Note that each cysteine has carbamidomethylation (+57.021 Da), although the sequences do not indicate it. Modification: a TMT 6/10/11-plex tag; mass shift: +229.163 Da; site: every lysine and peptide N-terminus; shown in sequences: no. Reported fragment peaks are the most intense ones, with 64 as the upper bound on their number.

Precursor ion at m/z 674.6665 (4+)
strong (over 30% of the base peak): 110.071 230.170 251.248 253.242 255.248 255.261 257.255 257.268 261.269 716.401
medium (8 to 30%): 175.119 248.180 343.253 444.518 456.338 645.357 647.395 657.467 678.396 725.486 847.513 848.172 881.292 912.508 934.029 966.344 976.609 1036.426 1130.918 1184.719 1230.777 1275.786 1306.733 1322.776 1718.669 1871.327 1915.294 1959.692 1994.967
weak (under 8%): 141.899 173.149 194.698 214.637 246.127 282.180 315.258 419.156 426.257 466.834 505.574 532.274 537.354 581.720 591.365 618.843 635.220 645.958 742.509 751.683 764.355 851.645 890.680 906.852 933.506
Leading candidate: IIKPCNHVLSVSFPIKR 90%
Modified residues: only the fixed ones | Formula: C116[13C]12H214N29[15N]3O28S | Precursor error: +1.1 ppm | Share of listed intensity explained: 21% | Bonds covered: 7 of 16 | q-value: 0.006 | Source protein: Glutamate dehydrogenase (A0A3Q2DEG7) | Precursor neutral mass: 2694.637 Da | Stretches of unproven order: K3-N6, H7-V8, L9-V11, S12-F13, P14-K16
Peak labels: H immonium (110.071), y_1 (175.119), whole tag (230.170), y_4(3+) (248.180), a_1 (315.258), b_1 (343.253), b_2 (456.338), y_4-NH3 (725.486), y_4 (742.509), y_14-NH3(2+) (933.506), y_6 (976.609), b_6 (1184.719), y_9 (1275.786)

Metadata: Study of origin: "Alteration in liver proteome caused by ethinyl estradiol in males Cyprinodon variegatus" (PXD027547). The biological source of the sample is Cyprinodon variegatus. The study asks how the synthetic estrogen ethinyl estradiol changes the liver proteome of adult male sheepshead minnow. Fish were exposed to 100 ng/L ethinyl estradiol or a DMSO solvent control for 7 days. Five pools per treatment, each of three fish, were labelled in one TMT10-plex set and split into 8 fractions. The proteins underwent trypsin digestion. What were the spectra measured on? LTQ Orbitrap Elite.